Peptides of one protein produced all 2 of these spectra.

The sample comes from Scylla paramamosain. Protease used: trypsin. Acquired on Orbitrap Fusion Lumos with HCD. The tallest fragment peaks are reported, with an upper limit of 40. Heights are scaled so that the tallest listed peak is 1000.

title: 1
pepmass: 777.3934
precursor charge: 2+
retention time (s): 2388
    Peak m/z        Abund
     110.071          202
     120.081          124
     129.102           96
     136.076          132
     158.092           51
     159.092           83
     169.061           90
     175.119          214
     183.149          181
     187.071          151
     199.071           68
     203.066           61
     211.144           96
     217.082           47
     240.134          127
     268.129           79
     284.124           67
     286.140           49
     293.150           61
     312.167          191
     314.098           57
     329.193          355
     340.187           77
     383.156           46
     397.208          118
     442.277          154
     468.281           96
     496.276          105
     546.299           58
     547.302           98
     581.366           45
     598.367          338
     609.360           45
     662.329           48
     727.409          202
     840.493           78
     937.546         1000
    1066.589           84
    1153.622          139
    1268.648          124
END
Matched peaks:
m/z 175.119: y1
m/z 329.193: y3
m/z 442.277: y4
m/z 598.367: y6
m/z 727.409: y7
m/z 840.493: y8
m/z 937.546: y9
m/z 1066.589: y10
m/z 1153.622: y11
m/z 1268.648: y12
m/z 187.071: b2
m/z 286.140: b3
m/z 158.092: y1-NH3
m/z 312.167: y3-NH3
m/z 169.061: b2-H2O
m/z 268.129: b3-H2O
m/z 383.156: b4-H2O
m/z 183.149: internal PI-CO
m/z 199.071: internal SE-H2O
m/z 203.066: internal DS
m/z 211.144: internal PI
m/z 217.082: internal SE
m/z 340.187: internal EPI
m/z 397.208: internal PIEG
m/z 496.276: internal PIEGV
m/z 609.360: internal PIEGVL
Putative peptide: EGVDSEPIEGVLPGR, firm, 99%

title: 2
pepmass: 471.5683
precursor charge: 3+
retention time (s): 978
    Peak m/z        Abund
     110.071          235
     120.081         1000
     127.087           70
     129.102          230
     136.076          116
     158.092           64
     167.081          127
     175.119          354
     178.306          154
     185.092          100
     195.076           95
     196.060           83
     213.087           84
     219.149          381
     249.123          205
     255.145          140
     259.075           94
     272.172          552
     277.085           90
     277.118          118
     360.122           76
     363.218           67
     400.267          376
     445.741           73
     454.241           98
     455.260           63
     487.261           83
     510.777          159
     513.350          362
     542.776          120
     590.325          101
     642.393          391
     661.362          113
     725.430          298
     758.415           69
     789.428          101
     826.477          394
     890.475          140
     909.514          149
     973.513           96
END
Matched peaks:
m/z 175.119: y1
m/z 272.172: y2
m/z 400.267: y3
m/z 513.350: y4
m/z 642.393: y5
m/z 789.428: y6
m/z 890.475: y7
m/z 445.741: y7++
m/z 158.092: y1-NH3
m/z 255.145: y2-NH3
m/z 725.430: y6-CH4SO
m/z 826.477: y7-CH4SO
m/z 973.513: y8-CH4SO
m/z 219.149: a2
m/z 249.123: internal FE-CO
m/z 259.075: internal EM[Oxidation]-H2O
m/z 277.085: internal EM[Oxidation]
m/z 277.118: internal FE
m/z 120.081: imm(F)
Putative peptide: VFEM[Oxidation]TM[Oxidation]EIKPR, firm, 99%

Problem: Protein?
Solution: Laminin subunit alpha (O3P69_010835, A0AAW0TGI6).